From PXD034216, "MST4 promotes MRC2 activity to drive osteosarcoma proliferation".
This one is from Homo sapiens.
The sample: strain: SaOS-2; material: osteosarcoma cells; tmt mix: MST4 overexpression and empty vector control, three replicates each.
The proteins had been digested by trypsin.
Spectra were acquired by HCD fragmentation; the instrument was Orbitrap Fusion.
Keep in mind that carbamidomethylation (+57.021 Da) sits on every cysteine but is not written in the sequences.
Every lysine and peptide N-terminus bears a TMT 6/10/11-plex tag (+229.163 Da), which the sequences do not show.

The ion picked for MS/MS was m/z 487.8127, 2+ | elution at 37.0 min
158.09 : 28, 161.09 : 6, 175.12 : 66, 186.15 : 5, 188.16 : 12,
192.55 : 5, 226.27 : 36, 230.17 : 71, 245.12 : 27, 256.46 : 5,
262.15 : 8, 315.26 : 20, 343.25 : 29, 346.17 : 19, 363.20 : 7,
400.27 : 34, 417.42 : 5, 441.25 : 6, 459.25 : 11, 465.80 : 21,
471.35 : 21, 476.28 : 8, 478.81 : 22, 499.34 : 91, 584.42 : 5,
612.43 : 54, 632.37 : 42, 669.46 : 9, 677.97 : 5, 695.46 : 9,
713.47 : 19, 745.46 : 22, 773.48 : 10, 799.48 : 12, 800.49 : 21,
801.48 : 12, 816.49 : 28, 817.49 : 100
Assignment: LGVLTSR, almost certain, 98%
Modifications: only the fixed ones
Chemical formula: C40[13C]4H80N11[15N]O12
Calculated monoisotopic mass: 973.6123 Da
Error: -1.5 ppm
Backbone bonds with an ion: 6 of 6
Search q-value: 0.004
Protein: DDB1- and CUL4-associated factor 13 (DCAF13, Q9NV06)
Measured neutral mass: 973.611 Da
Explained peaks: b3 (499.34); cleaved tag (230.17); y1 (175.12); b4 (612.43); y6 (632.37); b2 (400.27); b1 (343.25); y1-NH3 (158.09); y2-NH3 (245.12); p-H2O 2+ (478.81); a3 (471.35); a1 (315.26); b5 (713.47); y3-NH3 (346.17); y4-NH3 (459.25); b5-H2O (695.46); y2 (262.15); y4 (476.28); y3 (363.20)